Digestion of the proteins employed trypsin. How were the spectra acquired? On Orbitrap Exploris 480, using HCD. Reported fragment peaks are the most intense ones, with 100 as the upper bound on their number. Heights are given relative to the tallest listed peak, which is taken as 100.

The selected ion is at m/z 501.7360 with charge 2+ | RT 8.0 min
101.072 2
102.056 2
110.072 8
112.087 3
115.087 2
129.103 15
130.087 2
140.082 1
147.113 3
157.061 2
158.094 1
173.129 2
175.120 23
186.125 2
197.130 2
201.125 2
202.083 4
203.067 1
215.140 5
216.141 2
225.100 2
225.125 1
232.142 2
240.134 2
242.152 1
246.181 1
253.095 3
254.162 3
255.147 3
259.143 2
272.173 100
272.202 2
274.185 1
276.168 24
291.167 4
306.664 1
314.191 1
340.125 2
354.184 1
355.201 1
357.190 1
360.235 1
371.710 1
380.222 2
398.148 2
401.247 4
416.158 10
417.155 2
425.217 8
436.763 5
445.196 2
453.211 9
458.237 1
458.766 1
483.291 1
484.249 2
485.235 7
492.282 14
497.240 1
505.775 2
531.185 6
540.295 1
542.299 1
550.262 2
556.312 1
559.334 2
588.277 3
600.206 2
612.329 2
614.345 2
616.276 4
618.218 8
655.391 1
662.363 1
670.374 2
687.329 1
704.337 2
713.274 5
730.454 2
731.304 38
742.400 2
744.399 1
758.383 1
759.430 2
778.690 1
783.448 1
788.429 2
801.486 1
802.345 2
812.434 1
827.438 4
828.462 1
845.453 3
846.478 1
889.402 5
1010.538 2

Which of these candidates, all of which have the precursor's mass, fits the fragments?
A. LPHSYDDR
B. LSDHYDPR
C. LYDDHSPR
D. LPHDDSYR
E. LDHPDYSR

Select B (LSDHYDPR). How many b and y ions does each candidate match? 2 for A, 10 for B, 4 for C, 3 for D and 3 for E.

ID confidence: firm
Matched peaks: 272.173: y2, 731.304: b6, 175.120: y1, 416.158: internal DHY, 453.211: b4, 110.072: imm. H, 425.217: a4, 531.185: internal DHYD, 616.276: b5, 112.087: imm. R-NH3, 255.147: y2-NH3, 588.277: a5, 253.095: internal DH, 254.162: y2-H2O, 173.129: a2, 201.125: b2, 445.196: y7++, 340.125: internal SDH, 550.262: y4, 225.100: internal DH-CO, 802.345: y6, 158.094: y1-NH3, 687.329: y5, 203.067: internal SD